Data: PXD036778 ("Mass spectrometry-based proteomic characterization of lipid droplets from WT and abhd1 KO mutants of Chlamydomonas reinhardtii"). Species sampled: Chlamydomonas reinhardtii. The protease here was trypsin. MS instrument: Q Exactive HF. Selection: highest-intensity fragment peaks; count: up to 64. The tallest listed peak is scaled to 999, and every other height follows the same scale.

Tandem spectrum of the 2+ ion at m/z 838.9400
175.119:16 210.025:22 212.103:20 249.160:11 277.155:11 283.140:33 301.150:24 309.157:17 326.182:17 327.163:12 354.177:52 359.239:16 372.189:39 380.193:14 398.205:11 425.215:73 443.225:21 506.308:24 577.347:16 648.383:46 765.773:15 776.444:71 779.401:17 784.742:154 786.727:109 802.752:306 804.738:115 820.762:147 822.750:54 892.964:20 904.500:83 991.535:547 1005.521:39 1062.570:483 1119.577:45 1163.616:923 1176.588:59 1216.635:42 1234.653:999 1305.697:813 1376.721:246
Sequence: AAGTAAATASQQAAFLAR
Certainty: 99%
Other contenders: none
Modified residues: none; Bond coverage: 13 of 17; Protein: Uncharacterized protein (CHLRE_05g242858v5, A0A2K3DSE3); Protein positions: 1910-1927; Taxon: Chlamydomonas reinhardtii; Precursor neutral mass: 1675.865 Da; Order taken from the database: A1-T4, L16-A17
Ion assignments: {"y12": 1234.65, "y11": 1163.62, "y13": 1305.70, "y9": 991.54, "y10": 1062.57, "y14": 1376.72, "y8": 904.50, "b6-18": 425.22, "y7": 776.44, "b5-18": 354.18, "y6": 648.38, "y12-18": 1216.64, "b5": 372.19, "b4-18": 283.14, "b4": 301.15, "y4": 506.31, "b6": 443.23, "y3": 359.24, "y5": 577.35, "y1": 175.12}